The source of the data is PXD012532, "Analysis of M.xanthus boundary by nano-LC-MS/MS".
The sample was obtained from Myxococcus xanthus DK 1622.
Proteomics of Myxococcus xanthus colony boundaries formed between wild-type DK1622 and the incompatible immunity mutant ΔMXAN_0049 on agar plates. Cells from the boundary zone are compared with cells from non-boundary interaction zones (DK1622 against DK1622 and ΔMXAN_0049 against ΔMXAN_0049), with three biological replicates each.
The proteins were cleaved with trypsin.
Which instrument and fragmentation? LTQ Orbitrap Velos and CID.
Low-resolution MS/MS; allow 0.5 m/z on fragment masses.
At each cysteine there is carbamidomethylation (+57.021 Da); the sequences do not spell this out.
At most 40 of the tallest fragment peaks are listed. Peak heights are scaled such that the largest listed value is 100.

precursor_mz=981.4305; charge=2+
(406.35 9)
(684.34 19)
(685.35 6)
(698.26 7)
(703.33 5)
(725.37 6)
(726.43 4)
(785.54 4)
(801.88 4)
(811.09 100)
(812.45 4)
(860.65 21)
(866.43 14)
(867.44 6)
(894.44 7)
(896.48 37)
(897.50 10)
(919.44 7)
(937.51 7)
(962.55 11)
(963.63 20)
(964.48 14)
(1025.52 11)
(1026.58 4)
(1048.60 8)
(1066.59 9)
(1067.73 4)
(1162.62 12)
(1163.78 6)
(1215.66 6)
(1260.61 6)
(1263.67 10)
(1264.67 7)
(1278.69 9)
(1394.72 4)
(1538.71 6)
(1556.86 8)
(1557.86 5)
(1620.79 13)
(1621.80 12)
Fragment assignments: 406.35 -> y4; 684.34 -> y6; 685.35 -> y6 M+1; 811.09 -> y14++; 860.65 -> y15++; 896.48 -> y8; 897.50 -> y8 M+1; 919.44 -> b8-H2O; 937.51 -> b8; 1025.52 -> y9; 1026.58 -> y9 M+1; 1048.60 -> b9-H2O; 1066.59 -> b9; 1067.73 -> b9 M+1; 1162.62 -> y10; 1260.61 -> b11-H2O; 1263.67 -> y11; 1264.67 -> y11 M+1; 1278.69 -> b11; 1394.72 -> y12; 1538.71 -> b13-H2O; 1556.86 -> b13; 1557.86 -> b13 M+1; 1620.79 -> y14; 1621.80 -> y14 M+1
Call: EIVPEMTHEPDYDGAMK
Certainty: 0.99
Close rivals: none found
Formula: C84H128N20O30S2 | Theoretical neutral mass: 1960.8547 Da | Mass error: -4.2 ppm | Explained intensity: 75% | Bonds covered: 9 of 16 | Source protein: Thiol peroxidase (tpx, Q1CYA4) | Position in protein: 149-165 | Neutral mass: 1960.846 Da | Order not fixed by the main ion series: E1-I2, P4-E5, P10-D11, Y12-D13, G14-K17